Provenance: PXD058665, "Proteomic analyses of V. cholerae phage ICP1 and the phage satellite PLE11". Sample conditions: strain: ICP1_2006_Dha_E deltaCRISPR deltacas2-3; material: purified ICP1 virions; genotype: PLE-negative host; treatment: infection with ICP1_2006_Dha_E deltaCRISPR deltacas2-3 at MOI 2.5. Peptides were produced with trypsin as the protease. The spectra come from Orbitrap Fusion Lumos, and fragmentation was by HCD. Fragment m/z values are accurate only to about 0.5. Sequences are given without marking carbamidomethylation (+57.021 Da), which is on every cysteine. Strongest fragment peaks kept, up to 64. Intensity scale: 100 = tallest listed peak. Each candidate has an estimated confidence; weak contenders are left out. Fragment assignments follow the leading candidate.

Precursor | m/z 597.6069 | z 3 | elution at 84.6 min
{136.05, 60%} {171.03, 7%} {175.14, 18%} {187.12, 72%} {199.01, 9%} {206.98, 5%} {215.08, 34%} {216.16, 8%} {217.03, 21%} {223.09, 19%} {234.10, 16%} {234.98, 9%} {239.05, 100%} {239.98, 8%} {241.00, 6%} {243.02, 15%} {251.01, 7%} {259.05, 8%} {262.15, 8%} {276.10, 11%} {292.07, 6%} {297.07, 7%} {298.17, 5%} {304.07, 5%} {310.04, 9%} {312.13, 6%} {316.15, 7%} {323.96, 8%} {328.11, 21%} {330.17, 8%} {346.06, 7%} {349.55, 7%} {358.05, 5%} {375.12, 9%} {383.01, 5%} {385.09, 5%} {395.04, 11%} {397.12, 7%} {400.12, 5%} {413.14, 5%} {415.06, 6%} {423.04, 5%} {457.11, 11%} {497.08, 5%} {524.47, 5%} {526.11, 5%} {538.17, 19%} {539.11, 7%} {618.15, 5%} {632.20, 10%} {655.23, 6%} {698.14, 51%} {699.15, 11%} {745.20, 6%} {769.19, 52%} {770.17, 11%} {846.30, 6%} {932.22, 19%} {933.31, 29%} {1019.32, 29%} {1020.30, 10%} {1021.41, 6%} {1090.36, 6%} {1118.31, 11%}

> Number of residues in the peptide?
Number of residues: 15.

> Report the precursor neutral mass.
1789.799 Da = 3 × (m/z − 1.00728).

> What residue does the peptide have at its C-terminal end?
Arginine (R).

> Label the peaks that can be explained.
175.14: y1; 276.10: y2; 375.12: y3; 538.17: y4; 698.14: y5; 349.55: y5(2+); 769.19: y6; 385.09: y6(2+); 932.22: y7; 1019.32: y8; 1118.31: y9; 215.08: b2; 328.11: b3; 457.11: b4; 259.05: y2-NH3; 310.04: b3-H2O; 526.11: b5-H2O; 655.23: b6-H2O; 618.15: b11-H2O(2+); 187.12: a2; 136.05: immonium Y; 539.11: y4+i; 699.15: y5+i; 770.17: y6+i; 1020.30: y8+i

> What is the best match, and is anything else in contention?
DVIESEVSYACM[Dioxidation]VTR (high)

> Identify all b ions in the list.
b2, b3 and b4.